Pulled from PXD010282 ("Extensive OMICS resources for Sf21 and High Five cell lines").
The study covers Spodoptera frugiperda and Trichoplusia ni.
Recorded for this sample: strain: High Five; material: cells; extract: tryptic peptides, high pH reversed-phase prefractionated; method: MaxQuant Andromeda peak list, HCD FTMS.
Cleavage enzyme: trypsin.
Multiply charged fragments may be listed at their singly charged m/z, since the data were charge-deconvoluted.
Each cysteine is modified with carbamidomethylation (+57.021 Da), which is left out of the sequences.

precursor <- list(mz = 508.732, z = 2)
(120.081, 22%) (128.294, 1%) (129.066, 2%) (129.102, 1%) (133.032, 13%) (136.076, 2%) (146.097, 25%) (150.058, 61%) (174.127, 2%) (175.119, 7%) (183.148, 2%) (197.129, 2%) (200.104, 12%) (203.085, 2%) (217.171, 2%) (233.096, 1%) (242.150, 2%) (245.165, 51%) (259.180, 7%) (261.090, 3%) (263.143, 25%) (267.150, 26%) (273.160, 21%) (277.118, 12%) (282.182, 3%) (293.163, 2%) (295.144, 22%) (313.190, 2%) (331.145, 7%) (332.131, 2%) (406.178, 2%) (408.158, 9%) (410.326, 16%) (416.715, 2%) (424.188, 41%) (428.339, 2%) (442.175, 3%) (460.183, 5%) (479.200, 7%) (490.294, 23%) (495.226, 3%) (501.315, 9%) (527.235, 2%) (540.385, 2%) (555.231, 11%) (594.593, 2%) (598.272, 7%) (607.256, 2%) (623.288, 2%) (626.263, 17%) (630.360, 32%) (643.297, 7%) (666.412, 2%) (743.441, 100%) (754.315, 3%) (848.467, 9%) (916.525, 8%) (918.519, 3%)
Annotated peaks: y1+ 150.058, y2+ 263.143, b2+ 295.144, b3+ 424.188, b4+ 555.231, b5+ 626.263, b6+ 754.315, b3-H2O+ 406.178, a2+ 267.150, a4+ 527.235, a5+ 598.272, internal AQL 313.190, internal MAQ 331.145, internal FEM 408.158, internal EMAQ 460.183, F immonium 120.081
Interpretation: FFEMAQLM [0.99]
Formula: C47H69N9O12S2; Calculated mass: 1015.4507 Da; Backbone bonds with an ion: 6 of 7; Cleavage: one end was not made by the enzyme; Stretches of unproven order: none